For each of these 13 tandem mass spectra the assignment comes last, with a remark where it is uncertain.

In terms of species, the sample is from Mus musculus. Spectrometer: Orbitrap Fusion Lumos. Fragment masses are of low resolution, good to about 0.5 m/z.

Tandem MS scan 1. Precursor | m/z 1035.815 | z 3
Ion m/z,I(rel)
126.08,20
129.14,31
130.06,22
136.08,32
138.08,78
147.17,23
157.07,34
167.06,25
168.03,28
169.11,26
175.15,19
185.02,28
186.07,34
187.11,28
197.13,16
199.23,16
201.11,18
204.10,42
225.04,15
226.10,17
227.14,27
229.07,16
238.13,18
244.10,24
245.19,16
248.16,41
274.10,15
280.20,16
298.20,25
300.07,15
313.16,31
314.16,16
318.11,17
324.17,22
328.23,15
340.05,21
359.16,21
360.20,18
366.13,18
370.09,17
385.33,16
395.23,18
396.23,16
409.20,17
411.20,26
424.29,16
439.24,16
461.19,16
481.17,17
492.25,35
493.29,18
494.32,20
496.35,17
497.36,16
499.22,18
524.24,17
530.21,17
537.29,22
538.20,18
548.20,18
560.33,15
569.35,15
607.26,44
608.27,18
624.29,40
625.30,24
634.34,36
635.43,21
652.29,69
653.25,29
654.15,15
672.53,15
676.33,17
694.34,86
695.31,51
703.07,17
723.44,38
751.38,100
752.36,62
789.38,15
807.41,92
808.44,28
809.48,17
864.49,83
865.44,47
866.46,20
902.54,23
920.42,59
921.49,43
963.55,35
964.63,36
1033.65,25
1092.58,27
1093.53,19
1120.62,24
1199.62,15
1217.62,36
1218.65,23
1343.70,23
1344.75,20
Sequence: ALQDSHVIVEGGSGEGQGS[Phospho]PSLLLSDDETK [0.65]; or ALQDSHVIVEGGS[Phospho]GEGQGSPSLLLSDDETK [0.30]
Assigned peaks (top candidate): 129.14 is y1-H2O, 147.17 is y1, 157.07 is a2, 248.16 is y2, 313.16 is b3, 359.16 is y3-H2O, 411.20 is b4-NH3, 492.25 is y4, 607.26 is y5, 608.27 is y5 isotope, 634.34 is b6-H2O, 652.29 is b6, 653.25 is b6 isotope, 672.53 is y13-H3PO4++, 676.33 is y6-H2O or b14++, 694.34 is y6, 695.31 is y6 isotope, 751.38 is b7, 752.36 is b7 isotope, 789.38 is y7-H2O, 807.41 is y7, 808.44 is y7 isotope, 864.49 is b8, 865.44 is b8 isotope, 920.42 is y8, 921.49 is y8 isotope, 963.55 is b9, 1033.65 is y9, 1092.58 is b10, 1120.62 is y10, 1199.62 is y11-H2O, 1217.62 is y11, 1218.65 is y11 isotope, 1343.70 is y13-H3PO4, 1344.75 is y13-H3PO4 isotope

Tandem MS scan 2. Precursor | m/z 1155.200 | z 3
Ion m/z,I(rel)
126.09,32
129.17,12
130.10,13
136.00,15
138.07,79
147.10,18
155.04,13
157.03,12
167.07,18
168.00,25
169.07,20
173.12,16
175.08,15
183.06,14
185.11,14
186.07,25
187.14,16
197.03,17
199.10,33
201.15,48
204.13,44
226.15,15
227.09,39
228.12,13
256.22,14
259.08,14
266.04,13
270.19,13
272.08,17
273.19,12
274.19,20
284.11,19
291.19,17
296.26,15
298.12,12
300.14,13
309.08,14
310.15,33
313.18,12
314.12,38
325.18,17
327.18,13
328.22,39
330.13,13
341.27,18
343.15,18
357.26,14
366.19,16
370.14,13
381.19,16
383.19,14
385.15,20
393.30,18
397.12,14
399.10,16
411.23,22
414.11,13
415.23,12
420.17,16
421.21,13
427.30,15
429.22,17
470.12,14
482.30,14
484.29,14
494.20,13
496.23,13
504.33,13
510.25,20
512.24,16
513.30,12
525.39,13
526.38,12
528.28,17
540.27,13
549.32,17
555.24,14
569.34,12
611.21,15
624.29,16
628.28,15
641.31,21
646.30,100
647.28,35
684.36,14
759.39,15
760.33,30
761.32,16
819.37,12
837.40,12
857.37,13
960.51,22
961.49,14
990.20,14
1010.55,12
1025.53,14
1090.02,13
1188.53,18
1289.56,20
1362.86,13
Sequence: unknown

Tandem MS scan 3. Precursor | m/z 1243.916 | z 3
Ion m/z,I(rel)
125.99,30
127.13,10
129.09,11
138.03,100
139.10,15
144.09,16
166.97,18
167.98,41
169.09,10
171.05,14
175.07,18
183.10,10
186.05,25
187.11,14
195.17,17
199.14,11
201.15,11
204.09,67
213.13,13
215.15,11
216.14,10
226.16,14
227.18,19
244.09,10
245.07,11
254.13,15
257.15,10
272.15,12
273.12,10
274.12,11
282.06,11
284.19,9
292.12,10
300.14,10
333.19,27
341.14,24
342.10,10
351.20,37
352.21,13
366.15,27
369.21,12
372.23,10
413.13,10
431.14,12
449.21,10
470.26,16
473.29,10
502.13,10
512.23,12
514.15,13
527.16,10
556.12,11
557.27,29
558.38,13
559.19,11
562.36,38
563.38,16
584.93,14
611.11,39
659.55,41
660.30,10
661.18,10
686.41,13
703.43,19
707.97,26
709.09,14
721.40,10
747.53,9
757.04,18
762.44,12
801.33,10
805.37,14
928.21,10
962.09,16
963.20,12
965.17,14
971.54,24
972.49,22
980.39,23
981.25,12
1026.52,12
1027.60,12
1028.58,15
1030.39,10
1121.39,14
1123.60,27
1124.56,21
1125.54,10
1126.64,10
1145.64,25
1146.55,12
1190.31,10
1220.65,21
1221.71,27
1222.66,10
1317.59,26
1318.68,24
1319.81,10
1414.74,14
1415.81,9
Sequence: unassigned

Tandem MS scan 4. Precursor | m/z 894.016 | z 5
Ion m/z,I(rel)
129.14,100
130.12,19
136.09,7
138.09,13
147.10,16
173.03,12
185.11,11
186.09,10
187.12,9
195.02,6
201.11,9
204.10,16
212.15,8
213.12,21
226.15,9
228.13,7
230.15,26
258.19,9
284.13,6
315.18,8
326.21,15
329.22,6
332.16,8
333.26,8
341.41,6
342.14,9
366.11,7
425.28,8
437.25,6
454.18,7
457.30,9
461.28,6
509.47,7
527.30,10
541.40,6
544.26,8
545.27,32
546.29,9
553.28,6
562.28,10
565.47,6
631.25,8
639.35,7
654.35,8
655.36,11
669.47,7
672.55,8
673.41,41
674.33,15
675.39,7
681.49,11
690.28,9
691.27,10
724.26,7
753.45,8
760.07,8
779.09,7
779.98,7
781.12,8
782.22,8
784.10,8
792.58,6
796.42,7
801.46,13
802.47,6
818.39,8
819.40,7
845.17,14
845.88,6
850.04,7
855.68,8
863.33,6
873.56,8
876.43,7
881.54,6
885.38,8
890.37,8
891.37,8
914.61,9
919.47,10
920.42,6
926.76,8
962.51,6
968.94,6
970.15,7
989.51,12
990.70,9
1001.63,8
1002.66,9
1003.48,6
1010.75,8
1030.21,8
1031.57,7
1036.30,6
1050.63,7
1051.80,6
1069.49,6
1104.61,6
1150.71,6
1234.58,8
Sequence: VTKPDLVHQEAVDKEESYES[Phospho]SGEHESLTMESLKPDEGKK [0.30]; or VTKPDLVHQEAVDKEES[Phospho]YESSGEHESLTMESLKPDEGKK [0.20]; or VTKPDLVHQEAVDKEESYESS[Phospho]GEHESLTMESLKPDEGKK [0.15]; or VTKPDLVHQEAVDKEESYESSGEHES[Phospho]LTMESLKPDEGKK [0.10]
Assigned peaks (top candidate): 129.14 is y1-H2O, 136.09 is Imm-Y, 138.09 is y2++, 147.10 is y1, 173.03 is a2, 201.11 is b2, 258.19 is y2-NH3, 315.18 is y3-NH3, 329.22 is b3, 332.16 is y3, 461.28 is y4, 541.40 is b5, 654.35 is b6, 655.36 is y6-H2O, 673.41 is y6, 674.33 is y6 isotope, 753.45 is b7, 781.12 is b14++, 801.46 is y7, 802.47 is y7 isotope, 873.56 is b8-NH3, 914.61 is y8, 926.76 is y24+++, 1001.63 is y9, 1150.71 is y21-H3PO4++

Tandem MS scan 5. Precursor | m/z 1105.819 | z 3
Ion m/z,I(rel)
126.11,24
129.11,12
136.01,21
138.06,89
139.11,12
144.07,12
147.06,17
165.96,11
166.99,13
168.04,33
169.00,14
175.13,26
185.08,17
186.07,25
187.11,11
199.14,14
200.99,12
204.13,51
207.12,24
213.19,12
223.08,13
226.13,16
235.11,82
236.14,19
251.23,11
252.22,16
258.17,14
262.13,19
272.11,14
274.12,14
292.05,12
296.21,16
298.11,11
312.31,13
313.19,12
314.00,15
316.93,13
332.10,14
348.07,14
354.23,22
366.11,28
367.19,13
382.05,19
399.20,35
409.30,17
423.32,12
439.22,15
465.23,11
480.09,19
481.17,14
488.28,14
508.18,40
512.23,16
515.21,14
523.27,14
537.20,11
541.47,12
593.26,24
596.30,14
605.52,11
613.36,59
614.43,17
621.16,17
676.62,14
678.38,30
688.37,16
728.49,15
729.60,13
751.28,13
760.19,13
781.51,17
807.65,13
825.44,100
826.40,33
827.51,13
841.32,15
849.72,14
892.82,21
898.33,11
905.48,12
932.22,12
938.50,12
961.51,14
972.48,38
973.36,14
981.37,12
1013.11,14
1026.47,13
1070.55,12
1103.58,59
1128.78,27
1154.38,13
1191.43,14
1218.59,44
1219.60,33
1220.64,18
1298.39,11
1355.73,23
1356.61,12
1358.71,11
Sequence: unknown

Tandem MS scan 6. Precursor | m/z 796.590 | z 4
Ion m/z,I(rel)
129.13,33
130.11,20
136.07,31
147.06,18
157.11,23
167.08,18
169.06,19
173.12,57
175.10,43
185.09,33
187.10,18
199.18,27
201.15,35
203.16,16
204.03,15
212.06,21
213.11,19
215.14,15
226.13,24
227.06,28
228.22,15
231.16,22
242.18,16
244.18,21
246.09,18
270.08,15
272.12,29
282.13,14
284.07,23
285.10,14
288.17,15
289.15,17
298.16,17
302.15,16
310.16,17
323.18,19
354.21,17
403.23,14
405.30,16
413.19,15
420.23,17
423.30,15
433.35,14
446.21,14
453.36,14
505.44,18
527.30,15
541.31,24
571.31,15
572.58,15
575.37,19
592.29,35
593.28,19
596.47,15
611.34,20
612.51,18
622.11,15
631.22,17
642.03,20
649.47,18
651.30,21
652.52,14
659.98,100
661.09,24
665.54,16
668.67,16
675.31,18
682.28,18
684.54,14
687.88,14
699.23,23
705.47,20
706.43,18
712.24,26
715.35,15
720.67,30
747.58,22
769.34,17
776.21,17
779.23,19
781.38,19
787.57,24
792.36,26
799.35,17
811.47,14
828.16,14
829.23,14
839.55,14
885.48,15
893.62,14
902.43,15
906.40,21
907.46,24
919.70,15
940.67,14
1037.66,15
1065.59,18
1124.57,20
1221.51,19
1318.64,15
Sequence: SLTEMSSDFGHSS[Phospho]PPPQPPSMNSLSSENR [0.60]; or SLTEMS[Phospho]SDFGHSSPPPQPPSMNSLSSENR [0.15]; or SLTEMSS[Phospho]DFGHSSPPPQPPSMNSLSSENR [0.10]; or SLTEMSSDFGHS[Phospho]SPPPQPPSMNSLSSENR [0.10]
Assigned peaks (top candidate): 157.11 is y1-H2O, 173.12 is a2, 175.10 is y1, 201.15 is b2, 289.15 is y2, 302.15 is b3, 413.19 is b4-H2O, 592.29 is y5, 659.98 is y12++, 705.47 is y6, 792.36 is y7, 906.40 is y8, 1037.66 is y9, 1124.57 is y10, 1221.51 is y11, 1318.64 is y12

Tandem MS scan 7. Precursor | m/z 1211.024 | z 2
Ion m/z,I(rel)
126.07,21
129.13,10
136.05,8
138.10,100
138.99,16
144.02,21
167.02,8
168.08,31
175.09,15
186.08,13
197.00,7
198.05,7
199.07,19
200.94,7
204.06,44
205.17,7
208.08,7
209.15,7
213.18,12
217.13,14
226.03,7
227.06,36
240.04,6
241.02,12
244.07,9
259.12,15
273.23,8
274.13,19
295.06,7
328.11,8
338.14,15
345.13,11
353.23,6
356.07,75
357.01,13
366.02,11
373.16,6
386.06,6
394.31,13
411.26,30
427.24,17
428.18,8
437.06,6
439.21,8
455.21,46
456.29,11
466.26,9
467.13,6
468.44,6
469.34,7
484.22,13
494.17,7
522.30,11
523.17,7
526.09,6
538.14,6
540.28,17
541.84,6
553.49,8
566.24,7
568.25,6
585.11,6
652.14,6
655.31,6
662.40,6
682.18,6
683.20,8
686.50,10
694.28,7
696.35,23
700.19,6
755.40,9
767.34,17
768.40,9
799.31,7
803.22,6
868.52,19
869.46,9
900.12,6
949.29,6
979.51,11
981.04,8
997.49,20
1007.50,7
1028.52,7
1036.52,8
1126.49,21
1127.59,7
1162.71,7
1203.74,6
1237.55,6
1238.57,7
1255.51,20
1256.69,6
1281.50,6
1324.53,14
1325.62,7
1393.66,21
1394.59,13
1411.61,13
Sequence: SEQPEEVLSS[Phospho]EEETAGVEHVR [0.60]; or SEQPEEVLS[Phospho]SEEETAGVEHVR [0.40]
Assigned peaks (top candidate): 175.09 is y1, 199.07 is b2-H2O, 217.13 is b2, 274.13 is y2, 328.11 is b3-NH3, 345.13 is b3, 411.26 is y3, 522.30 is y4-H2O, 540.28 is y4, 682.18 is b6-H2O, 683.20 is b6-NH3, 696.35 is y6, 700.19 is b6, 755.40 is y13++, 767.34 is y7, 768.40 is y7 isotope, 799.31 is b7, 868.52 is y8, 869.46 is y8 isotope, 979.51 is y9-H2O, 997.49 is y9, 1126.49 is y10, 1127.59 is y10 isotope, 1237.55 is y11-H2O, 1238.57 is y11-NH3, 1255.51 is y11, 1256.69 is y11 isotope, 1324.53 is y12-H3PO4, 1325.62 is y12-H3PO4 isotope, 1411.61 is y13-H3PO4

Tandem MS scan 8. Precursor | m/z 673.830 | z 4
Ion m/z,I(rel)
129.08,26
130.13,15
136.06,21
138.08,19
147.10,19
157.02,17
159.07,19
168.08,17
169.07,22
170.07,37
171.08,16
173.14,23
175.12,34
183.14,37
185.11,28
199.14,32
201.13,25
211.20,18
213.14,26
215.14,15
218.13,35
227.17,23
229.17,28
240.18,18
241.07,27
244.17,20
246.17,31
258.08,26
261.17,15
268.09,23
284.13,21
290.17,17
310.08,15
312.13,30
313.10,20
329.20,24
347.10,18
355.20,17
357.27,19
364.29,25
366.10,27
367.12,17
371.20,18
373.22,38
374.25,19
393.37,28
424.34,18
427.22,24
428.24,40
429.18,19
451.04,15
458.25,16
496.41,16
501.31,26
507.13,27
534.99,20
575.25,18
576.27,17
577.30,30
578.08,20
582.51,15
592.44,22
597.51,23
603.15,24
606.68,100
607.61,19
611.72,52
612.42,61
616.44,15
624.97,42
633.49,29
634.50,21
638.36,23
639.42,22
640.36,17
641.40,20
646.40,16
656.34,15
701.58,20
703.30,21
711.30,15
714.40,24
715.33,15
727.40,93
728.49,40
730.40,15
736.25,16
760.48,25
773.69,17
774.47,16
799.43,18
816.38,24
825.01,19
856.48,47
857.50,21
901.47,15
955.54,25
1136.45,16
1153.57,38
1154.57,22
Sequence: NMTVEQLLTGSPTS[Phospho]PTVEPEKPTR [0.85]; or NMTVEQLLTGS[Phospho]PTSPTVEPEKPTR [0.05]
Assigned peaks (top candidate): 175.12 is y1, 218.13 is a2, 246.17 is b2, 347.10 is b3, 355.20 is y3-H2O, 373.22 is y3, 428.24 is b4-H2O, 501.31 is y4, 575.25 is b5, 577.30 is y10++, 703.30 is b6, 711.30 is y12++, 727.40 is y6, 728.49 is y6 isotope, 816.38 is b7, 856.48 is y7, 857.50 is y7 isotope, 901.47 is a8, 955.54 is y8, 1153.57 is y10, 1154.57 is y10 isotope

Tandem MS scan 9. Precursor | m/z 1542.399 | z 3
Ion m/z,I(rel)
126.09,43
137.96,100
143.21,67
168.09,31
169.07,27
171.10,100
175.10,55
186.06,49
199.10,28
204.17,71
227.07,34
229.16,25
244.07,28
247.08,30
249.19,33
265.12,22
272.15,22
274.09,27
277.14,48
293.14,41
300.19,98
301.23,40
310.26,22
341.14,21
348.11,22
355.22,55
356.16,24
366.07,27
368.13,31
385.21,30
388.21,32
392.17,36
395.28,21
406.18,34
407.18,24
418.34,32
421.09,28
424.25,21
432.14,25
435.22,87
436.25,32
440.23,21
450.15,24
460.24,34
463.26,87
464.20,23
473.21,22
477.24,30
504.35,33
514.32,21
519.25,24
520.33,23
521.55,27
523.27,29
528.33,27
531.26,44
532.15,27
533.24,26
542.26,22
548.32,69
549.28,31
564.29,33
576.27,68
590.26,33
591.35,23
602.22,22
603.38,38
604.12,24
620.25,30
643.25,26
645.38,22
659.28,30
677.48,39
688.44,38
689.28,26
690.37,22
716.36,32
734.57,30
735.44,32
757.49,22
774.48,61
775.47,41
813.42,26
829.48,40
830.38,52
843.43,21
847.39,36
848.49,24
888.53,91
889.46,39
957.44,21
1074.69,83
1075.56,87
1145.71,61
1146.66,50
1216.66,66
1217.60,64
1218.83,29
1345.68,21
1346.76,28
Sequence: unassigned

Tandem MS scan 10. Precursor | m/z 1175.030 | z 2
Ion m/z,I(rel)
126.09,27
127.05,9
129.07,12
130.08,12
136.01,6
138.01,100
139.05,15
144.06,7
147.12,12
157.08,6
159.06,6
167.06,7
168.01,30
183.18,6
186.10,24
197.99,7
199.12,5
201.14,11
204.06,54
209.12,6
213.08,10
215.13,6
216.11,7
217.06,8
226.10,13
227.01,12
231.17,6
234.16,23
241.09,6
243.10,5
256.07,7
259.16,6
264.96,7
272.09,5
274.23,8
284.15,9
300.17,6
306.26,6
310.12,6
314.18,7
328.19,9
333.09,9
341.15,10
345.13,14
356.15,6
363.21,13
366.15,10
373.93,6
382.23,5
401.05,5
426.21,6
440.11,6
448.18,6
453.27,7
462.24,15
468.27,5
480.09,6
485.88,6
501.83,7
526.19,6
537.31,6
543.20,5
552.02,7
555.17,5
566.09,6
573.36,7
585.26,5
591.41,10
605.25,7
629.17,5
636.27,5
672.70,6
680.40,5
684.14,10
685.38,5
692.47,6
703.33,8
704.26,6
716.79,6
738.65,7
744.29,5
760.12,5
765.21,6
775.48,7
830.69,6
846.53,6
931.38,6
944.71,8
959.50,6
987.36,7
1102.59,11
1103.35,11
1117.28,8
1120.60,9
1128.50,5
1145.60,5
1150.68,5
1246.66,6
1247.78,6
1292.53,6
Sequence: EES[Phospho]TGPSPTHTGELAAIEVESK [0.75]; or EEST[Phospho]GPSPTHTGELAAIEVESK [0.10]; or EESTGPS[Phospho]PTHTGELAAIEVESK [0.10]
Assigned peaks (top candidate): 129.07 is y1-H2O, 130.08 is y1-NH3, 147.12 is y1, 216.11 is y2-H2O, 231.17 is a2, 234.16 is y2, 241.09 is b2-H2O, 259.16 is b2, 328.19 is b3-H3PO4, 345.13 is y3-H2O, 363.21 is y3, 426.21 is b3, 462.24 is y4, 566.09 is b5-H2O, 591.41 is y5, 703.33 is b14-H3PO4++, 775.48 is y7, 846.53 is y8, 959.50 is y9, 1103.35 is b10, 1145.60 is y11, 1246.66 is y12, 1292.53 is b13-H3PO4

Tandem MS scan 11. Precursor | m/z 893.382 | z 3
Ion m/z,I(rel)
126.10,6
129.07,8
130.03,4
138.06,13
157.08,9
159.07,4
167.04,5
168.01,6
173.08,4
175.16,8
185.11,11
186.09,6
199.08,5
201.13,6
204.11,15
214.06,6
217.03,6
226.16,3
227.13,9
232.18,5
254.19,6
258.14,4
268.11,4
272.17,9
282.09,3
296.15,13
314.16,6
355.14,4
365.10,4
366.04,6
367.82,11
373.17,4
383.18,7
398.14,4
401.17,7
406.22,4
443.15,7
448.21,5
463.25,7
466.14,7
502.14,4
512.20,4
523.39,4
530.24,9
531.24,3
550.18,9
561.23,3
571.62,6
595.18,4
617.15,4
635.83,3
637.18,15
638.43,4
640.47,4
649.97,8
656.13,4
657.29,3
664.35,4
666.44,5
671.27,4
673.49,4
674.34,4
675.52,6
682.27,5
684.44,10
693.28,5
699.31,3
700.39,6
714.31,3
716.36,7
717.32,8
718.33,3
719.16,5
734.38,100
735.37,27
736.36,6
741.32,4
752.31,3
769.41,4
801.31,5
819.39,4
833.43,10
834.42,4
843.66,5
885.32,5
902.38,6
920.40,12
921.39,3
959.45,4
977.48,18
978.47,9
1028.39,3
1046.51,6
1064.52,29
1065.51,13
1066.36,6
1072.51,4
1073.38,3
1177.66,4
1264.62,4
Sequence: SPSEESTTTTS[Phospho]PESISGSVPSSGSSGR [0.40]; or SPSEESTTT[Phospho]TSPESISGSVPSSGSSGR [0.25]; or SPSEESTTTT[Phospho]SPESISGSVPSSGSSGR [0.15]; or SPSEESTT[Phospho]TTSPESISGSVPSSGSSGR [0.05]
Assigned peaks (top candidate): 157.08 is a2, 175.16 is y1, 185.11 is b2, 232.18 is y2, 272.17 is b3, 367.82 is y8++, 383.18 is b4-H2O, 401.17 is b4, 406.22 is y4, 463.25 is y5, 512.20 is b5-H2O, 530.24 is b5, 531.24 is b5 isotope, 550.18 is y6, 637.18 is y7, 716.36 is y8-H2O, 717.32 is y8-NH3, 734.38 is y8, 735.37 is y8 isotope, 801.31 is b8-H2O, 819.39 is b8, 833.43 is y9, 834.42 is y9 isotope, 920.40 is b9 or y10, 959.45 is y11-H2O, 977.48 is y11, 978.47 is y11 isotope, 1046.51 is y12-H2O, 1064.52 is y12, 1065.51 is y12 isotope, 1177.66 is y13, 1264.62 is y14

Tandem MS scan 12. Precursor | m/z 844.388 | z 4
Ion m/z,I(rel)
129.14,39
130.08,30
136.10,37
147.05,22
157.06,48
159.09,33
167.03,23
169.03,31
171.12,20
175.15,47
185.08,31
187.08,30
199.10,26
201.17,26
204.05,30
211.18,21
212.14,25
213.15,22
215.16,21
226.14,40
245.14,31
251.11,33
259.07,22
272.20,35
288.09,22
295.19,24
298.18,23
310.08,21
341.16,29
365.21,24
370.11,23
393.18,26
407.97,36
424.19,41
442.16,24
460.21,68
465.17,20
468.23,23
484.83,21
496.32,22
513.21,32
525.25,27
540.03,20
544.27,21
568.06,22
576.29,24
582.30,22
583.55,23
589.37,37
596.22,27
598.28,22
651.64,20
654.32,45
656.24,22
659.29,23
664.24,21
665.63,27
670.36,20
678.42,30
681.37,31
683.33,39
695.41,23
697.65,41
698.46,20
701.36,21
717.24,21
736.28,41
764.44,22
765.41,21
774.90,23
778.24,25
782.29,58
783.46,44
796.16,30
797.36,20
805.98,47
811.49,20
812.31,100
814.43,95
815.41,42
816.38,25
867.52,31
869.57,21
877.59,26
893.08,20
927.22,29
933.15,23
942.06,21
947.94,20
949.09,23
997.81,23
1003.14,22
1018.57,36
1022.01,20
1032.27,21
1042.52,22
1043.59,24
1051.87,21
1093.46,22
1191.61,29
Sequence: unknown

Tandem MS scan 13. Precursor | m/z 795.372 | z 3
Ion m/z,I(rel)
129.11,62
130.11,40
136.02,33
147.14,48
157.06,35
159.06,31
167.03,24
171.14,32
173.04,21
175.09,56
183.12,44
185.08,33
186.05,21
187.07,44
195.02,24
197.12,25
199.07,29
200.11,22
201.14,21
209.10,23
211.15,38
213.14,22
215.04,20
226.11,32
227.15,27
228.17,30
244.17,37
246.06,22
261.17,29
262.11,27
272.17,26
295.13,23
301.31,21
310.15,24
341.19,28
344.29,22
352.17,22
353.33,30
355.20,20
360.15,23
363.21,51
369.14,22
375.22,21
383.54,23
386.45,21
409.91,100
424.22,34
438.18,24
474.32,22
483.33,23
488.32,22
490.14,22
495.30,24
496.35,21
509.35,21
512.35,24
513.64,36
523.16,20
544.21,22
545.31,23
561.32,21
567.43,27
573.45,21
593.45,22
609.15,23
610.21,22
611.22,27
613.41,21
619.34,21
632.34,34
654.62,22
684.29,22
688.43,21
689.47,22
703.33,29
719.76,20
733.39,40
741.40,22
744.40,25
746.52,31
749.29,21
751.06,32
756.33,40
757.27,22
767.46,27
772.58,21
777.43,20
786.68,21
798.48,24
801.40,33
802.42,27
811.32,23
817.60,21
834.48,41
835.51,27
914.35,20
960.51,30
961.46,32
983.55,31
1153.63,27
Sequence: none found